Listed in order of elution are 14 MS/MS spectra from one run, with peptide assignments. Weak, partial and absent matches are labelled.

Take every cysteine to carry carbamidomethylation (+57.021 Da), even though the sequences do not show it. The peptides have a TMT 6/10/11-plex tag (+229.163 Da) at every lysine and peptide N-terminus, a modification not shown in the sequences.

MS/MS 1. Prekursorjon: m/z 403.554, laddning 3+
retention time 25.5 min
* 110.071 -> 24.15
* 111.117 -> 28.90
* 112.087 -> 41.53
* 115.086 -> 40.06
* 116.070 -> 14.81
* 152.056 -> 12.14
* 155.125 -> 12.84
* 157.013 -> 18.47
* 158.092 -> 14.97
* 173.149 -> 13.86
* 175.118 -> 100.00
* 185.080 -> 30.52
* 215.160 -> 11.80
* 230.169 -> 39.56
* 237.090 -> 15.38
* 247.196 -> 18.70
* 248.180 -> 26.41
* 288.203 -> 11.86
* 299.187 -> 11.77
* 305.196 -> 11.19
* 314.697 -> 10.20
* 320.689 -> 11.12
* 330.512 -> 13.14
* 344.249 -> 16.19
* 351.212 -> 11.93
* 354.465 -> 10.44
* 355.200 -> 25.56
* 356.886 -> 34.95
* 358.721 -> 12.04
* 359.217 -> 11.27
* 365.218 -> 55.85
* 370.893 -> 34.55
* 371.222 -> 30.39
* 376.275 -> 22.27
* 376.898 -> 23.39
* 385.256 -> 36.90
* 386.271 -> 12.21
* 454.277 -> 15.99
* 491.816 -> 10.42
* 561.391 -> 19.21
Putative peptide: RDRS(ph)PLR
ID confidence: 50%
Not ruled out: RDRS(ph)PIR (prob. 30%)
These differ only by I and L, which have the same mass.
Assigned peaks (best match):
m/z 112.087: immonium R-NH3
m/z 158.092: y1-NH3
m/z 175.118: y1
m/z 230.169: cleaved tag
m/z 288.203: y2
m/z 320.689: b3-NH3++
m/z 370.893: parent-H3PO4+++
m/z 385.256: y3
m/z 386.271: b1
m/z 454.277: y4-H3PO4

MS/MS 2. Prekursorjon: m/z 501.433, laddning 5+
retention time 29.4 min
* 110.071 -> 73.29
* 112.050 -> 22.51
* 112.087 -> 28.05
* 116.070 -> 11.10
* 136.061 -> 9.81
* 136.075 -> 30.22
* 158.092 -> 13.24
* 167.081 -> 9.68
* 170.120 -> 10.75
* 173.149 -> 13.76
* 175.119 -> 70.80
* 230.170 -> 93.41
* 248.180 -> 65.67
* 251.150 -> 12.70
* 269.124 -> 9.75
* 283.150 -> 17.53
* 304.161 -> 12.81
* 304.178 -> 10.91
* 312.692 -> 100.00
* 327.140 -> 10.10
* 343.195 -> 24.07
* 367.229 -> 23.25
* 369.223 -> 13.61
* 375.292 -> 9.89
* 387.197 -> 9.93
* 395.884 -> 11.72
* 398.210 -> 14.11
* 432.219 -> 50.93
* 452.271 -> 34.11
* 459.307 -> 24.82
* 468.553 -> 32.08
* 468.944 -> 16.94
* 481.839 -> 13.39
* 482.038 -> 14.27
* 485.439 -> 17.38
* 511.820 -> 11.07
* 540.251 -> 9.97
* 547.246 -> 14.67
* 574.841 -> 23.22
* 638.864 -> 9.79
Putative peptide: not identified

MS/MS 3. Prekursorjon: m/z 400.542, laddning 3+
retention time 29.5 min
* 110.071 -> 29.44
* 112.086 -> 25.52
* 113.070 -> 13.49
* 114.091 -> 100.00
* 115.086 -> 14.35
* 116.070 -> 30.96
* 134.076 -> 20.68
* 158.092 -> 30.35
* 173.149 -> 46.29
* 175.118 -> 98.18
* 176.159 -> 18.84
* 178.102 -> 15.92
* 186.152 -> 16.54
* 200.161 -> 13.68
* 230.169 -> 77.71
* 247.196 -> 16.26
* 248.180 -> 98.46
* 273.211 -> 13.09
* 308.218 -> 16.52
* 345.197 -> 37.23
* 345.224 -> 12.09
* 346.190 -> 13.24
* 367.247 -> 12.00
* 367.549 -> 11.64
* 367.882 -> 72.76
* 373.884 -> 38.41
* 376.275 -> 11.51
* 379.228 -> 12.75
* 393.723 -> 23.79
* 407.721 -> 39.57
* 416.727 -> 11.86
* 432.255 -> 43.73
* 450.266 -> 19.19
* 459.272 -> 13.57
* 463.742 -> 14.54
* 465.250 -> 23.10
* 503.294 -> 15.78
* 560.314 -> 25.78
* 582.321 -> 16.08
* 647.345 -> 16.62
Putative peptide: S(ph)RSGASGLR
ID confidence: 90%
Assigned peaks:
m/z 112.086: immonium R-NH3
m/z 158.092: y1-NH3
m/z 175.118: y1
m/z 230.169: cleaved tag
m/z 345.224: y3
m/z 367.882: parent-H3PO4+++
m/z 407.721: b7-H3PO4++
m/z 432.255: y4
m/z 503.294: y5
m/z 560.314: y6
m/z 647.345: y7

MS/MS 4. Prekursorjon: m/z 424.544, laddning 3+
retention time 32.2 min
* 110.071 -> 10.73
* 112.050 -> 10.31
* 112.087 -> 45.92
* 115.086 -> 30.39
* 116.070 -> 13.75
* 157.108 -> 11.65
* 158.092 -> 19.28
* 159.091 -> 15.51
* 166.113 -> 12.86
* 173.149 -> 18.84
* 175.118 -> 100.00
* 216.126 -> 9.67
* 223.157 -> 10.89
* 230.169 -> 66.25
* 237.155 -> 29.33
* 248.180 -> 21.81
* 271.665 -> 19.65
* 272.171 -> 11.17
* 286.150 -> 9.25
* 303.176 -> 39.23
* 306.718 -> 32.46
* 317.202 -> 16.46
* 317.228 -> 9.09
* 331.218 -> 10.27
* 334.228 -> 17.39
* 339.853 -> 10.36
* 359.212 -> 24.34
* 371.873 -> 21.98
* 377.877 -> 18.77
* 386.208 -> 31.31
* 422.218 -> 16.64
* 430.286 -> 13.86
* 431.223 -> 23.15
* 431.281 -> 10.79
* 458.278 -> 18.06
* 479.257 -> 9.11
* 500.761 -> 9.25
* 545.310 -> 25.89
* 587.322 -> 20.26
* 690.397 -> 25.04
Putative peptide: SRS(ph)WDRR
ID confidence: 65%
Assigned peaks:
m/z 112.087: immonium R-NH3
m/z 157.108: y1-H2O
m/z 158.092: y1-NH3
m/z 159.091: immonium W
m/z 166.113: y2++
m/z 175.118: y1
m/z 230.169: cleaved tag
m/z 237.155: b2++
m/z 271.665: b3-H3PO4++
m/z 317.202: b1
m/z 331.218: y2
m/z 422.218: b5-H3PO4++

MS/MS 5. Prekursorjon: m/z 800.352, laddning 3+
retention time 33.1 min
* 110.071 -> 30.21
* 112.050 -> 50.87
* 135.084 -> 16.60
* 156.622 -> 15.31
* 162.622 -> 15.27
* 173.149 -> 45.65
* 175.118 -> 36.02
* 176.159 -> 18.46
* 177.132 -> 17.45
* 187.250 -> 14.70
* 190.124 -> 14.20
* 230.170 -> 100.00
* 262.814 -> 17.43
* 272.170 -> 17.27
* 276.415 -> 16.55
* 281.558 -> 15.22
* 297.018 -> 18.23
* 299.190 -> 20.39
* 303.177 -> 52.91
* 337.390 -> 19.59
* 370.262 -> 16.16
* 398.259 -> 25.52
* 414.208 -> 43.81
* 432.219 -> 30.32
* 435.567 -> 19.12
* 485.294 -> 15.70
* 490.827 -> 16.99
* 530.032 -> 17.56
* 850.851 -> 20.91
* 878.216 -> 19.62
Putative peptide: none found

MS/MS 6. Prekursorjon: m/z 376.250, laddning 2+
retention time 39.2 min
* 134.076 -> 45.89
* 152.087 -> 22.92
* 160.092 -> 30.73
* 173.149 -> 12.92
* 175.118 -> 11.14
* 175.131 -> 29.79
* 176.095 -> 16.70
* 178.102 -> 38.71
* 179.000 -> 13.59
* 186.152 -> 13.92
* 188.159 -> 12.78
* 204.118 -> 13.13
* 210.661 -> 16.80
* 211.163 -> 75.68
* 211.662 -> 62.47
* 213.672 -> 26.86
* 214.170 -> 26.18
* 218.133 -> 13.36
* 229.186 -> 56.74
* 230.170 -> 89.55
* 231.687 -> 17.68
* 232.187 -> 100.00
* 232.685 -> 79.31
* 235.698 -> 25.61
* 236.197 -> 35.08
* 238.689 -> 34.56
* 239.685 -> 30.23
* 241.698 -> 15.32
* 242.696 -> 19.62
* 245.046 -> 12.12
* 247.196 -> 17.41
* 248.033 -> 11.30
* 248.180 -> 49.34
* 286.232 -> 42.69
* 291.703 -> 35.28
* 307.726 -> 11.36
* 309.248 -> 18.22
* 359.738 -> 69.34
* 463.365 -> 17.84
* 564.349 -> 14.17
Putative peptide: unidentified

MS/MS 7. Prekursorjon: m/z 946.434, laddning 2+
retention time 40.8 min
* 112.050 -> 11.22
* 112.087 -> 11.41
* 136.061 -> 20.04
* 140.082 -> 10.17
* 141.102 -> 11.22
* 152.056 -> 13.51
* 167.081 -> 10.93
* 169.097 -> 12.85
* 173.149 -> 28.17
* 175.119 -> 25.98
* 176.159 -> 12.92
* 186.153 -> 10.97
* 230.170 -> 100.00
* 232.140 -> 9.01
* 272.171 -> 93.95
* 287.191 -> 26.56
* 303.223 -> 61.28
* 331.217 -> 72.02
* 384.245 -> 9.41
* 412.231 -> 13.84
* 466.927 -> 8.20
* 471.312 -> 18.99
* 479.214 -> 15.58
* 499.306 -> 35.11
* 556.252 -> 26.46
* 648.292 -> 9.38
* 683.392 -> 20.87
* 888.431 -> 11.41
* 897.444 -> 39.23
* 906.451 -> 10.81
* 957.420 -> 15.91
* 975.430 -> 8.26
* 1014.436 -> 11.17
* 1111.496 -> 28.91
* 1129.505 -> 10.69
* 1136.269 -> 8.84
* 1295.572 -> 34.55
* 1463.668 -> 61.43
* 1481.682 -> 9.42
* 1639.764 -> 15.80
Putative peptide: TPAPSPGPGSCGSAS(ph)PR
ID confidence: 85%
Assigned peaks:
m/z 112.087: immonium R-NH3
m/z 141.102: int. PA-CO
m/z 169.097: int. PA
m/z 175.119: y1
m/z 230.170: cleaved tag
m/z 272.171: y2
m/z 303.223: a1
m/z 331.217: b1
m/z 412.231: y4-H3PO4
m/z 471.312: a3
m/z 479.214: y10-H3PO4++
m/z 499.306: b3
m/z 556.252: y12-H3PO4++
m/z 648.292: y14-H3PO4++
m/z 683.392: b5
m/z 897.444: parent-H3PO4++
m/z 957.420: y10-H3PO4
m/z 1014.436: y11-H3PO4
m/z 1111.496: y12-H3PO4
m/z 1295.572: y14-H3PO4
m/z 1463.668: y16-H3PO4

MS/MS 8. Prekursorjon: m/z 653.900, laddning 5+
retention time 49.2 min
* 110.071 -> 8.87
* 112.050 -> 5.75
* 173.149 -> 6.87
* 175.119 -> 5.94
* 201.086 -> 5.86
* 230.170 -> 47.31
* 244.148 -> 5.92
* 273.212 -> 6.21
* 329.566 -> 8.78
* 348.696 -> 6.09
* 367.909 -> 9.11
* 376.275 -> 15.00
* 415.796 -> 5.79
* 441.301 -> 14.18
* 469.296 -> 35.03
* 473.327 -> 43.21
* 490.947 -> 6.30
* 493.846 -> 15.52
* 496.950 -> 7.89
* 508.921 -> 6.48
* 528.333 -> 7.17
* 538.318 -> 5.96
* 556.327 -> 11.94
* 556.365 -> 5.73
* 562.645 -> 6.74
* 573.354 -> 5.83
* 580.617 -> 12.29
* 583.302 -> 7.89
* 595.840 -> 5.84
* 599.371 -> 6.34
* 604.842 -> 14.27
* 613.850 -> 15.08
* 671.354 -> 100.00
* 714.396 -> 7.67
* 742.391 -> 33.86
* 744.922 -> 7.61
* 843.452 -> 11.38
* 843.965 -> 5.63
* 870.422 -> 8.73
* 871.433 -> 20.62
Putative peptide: no confident match

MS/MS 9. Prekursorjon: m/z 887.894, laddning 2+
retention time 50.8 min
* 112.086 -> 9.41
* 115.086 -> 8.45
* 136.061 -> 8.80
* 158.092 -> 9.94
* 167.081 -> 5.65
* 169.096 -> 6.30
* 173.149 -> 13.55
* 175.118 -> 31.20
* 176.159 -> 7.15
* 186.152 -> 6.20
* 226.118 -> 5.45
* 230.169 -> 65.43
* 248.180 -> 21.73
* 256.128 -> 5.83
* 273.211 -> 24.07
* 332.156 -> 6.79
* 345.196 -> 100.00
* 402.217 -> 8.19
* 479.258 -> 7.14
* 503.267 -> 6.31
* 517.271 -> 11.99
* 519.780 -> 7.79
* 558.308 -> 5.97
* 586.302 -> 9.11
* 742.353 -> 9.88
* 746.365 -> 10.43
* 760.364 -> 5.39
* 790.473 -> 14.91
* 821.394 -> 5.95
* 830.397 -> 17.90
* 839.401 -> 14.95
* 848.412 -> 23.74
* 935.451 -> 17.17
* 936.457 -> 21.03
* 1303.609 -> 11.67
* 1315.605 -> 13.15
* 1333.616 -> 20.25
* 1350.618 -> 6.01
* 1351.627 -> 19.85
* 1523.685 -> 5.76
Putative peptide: not identified

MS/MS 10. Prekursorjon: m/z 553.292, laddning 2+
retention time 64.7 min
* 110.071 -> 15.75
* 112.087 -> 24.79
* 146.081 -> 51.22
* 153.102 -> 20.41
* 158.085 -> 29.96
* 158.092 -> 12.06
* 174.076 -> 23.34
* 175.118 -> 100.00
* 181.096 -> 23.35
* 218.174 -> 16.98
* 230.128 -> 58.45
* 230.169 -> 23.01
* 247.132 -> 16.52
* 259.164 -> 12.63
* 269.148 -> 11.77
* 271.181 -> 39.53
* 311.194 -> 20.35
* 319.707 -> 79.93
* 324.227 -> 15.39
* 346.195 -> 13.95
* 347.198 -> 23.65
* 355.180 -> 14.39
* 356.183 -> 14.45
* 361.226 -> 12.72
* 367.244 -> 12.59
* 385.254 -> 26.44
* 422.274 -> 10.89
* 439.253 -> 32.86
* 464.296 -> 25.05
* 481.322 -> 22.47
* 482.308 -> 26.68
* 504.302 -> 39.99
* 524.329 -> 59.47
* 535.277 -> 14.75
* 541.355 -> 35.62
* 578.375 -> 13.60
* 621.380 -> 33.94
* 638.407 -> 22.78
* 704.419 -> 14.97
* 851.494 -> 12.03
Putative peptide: unassigned

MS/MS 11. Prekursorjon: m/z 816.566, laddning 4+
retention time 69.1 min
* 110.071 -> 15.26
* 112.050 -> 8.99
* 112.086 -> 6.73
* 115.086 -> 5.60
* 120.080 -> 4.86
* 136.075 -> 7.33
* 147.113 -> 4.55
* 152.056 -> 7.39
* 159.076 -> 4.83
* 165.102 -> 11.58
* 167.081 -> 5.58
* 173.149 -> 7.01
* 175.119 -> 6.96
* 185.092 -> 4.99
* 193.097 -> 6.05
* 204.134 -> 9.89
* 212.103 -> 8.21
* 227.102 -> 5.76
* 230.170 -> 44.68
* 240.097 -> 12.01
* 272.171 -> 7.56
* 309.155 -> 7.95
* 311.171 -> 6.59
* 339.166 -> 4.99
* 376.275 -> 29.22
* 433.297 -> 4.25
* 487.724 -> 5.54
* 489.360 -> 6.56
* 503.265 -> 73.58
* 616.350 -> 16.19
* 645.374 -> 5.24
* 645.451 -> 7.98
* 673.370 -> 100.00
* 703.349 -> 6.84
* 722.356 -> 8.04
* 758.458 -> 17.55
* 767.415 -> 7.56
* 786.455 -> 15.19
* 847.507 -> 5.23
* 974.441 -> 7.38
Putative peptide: none found

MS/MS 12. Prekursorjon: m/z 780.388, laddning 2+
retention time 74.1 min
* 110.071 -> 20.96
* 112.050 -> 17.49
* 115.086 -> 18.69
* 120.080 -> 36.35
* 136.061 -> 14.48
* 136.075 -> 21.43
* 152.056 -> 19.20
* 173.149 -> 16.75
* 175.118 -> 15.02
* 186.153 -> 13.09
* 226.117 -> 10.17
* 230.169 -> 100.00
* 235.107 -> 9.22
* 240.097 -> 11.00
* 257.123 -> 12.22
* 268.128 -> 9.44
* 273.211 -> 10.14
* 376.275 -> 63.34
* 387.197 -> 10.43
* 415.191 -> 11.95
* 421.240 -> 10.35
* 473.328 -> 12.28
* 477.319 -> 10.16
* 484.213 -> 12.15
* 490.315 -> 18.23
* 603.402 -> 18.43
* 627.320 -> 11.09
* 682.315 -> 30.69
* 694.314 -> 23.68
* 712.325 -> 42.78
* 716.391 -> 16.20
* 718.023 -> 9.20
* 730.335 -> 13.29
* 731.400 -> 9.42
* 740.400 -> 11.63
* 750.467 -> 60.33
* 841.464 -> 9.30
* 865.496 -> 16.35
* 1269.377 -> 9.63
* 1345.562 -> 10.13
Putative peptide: no confident match

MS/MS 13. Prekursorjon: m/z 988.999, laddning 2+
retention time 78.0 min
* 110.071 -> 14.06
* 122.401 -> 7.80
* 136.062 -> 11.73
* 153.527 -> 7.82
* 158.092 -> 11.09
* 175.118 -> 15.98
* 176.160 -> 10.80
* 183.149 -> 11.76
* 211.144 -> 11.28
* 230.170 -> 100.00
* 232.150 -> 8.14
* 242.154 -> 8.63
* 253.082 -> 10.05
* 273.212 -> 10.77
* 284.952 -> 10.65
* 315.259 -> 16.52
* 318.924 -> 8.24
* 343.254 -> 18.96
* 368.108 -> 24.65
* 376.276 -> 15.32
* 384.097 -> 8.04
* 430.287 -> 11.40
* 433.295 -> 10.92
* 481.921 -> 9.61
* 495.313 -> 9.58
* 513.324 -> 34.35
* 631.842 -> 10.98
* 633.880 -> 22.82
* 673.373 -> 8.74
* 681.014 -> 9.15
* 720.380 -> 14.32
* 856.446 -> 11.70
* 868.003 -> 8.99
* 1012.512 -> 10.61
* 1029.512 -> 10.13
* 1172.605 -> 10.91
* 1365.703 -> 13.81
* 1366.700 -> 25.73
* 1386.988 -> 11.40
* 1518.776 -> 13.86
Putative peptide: unknown

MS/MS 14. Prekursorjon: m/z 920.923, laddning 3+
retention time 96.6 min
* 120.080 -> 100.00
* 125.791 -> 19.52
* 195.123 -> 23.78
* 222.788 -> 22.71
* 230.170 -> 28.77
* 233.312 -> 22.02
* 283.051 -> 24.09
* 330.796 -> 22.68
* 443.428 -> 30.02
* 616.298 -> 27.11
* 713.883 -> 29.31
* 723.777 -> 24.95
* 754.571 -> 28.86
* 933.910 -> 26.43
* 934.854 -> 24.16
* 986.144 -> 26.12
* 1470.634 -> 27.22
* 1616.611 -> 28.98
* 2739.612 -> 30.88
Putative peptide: no peptide assigned

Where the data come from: Organism(s): Homo sapiens. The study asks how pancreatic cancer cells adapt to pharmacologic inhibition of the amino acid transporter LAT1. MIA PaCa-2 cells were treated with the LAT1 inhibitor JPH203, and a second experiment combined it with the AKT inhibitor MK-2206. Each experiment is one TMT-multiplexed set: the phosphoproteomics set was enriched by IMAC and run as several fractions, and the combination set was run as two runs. The digest was prepared with trypsin. Mass spectrometer: Q Exactive.